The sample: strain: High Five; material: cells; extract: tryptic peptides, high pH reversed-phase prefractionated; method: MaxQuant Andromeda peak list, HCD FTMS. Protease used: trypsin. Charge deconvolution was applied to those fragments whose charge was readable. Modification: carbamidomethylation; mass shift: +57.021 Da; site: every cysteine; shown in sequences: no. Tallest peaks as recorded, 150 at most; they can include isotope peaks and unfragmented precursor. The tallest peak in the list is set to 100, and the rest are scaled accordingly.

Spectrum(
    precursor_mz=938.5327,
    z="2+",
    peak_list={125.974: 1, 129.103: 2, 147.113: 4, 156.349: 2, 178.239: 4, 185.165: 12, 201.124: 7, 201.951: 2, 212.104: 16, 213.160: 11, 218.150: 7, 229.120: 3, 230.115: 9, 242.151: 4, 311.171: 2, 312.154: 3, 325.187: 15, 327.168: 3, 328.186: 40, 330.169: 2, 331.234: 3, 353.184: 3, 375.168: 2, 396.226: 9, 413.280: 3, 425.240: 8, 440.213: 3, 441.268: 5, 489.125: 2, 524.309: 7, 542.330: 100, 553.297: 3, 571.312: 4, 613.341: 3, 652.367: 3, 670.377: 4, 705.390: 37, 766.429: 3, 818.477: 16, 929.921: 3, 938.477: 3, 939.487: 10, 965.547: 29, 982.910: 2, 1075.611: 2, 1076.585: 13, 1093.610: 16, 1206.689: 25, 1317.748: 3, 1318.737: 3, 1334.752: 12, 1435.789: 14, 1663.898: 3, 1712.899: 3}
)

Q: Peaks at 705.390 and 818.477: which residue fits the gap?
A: The gap amounts to 113.087; the matching residue is leucine or isoleucine (L/I) at residue mass 113.084.

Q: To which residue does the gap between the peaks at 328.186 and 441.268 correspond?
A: gap=113.082; residue=leucine or isoleucine (L/I); residue mass=113.084

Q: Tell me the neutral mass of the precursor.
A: Computed: 1875.051 Da. Method: (m/z − 1.00728) × 2.

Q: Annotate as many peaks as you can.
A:
m/z 147.113: y1 +K
m/z 218.150: y2 +A
m/z 331.234: y3 +I
m/z 542.330: y5 +PN
m/z 705.390: y6 +Y
m/z 818.477: y7 +L
m/z 965.547: y8 +F
m/z 1093.610: y9 +Q
m/z 1206.689: y10 +L
m/z 1435.789: y12 +TQ
m/z 1663.898: y14 +DL
m/z 213.160: b2 +VL
m/z 328.186: b3 +D
m/z 441.268: b4 +L
m/z 670.377: b6 +TQ
m/z 129.103: y1-H2O
m/z 201.124: y2-NH3
m/z 1076.585: y9-NH3
m/z 524.309: b5-H2O
m/z 652.367: b6-H2O
m/z 766.429: b7-NH3
m/z 185.165: a2
m/z 212.104: internal-PN
m/z 229.120: internal-LD
m/z 230.115: internal-TQ
m/z 242.151: internal-QL
m/z 325.187: internal-PNI
m/z 375.168: internal-YPN
m/z 396.226: internal-PNIA

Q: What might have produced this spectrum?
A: VLDLTQLQFLYPNIAK (prob. 0.99)

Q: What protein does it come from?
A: Signal transducer and activator of transcription (LOC126910632, A0A9R0E0D9, Spodoptera frugiperda), residues 662 to 677; number of other genes with the same peptide: 4.